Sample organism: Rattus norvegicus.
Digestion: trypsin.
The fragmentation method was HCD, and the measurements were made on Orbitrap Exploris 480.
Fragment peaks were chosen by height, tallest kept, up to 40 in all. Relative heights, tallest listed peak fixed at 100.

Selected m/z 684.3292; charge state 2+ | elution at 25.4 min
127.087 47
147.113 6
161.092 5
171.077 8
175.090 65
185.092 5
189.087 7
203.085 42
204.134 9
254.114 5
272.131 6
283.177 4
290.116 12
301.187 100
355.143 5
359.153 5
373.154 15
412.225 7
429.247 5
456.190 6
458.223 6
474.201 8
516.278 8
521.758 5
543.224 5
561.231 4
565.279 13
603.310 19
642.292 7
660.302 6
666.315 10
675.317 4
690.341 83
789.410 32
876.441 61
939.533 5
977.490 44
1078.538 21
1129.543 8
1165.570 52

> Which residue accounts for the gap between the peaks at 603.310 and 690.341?
The separation is 87.031, consistent with serine (S) at residue mass 87.032.

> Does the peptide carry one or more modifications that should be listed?
None to report.

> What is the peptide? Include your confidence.
1) AMSTTSVSSSQPGK	0.99

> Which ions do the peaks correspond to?
147.113 → y_1
161.092 → ST-CO internal
171.077 → ST-H2O internal
175.090 → a_2
189.087 → ST internal
203.085 → b_2
204.134 → y_2
283.177 → y_3-H2O
290.116 → b_3
301.187 → y_3
373.154 → b_4-H2O
429.247 → y_4
474.201 → b_5-H2O
516.278 → y_5
561.231 → b_6-H2O
603.310 → y_6
660.302 → b_7-H2O
675.317 → precursor-H2O^2
690.341 → y_7
789.410 → y_8
876.441 → y_9
977.490 → y_10
1078.538 → y_11
1165.570 → y_12

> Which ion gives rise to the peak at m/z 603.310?
The peak at m/z 603.310 is y_6: the last 6 residues (SSQPGK), charge 1+.

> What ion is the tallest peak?
m/z 301.187 is due to y_3, that is, the last 3 residues (PGK), charge 1+.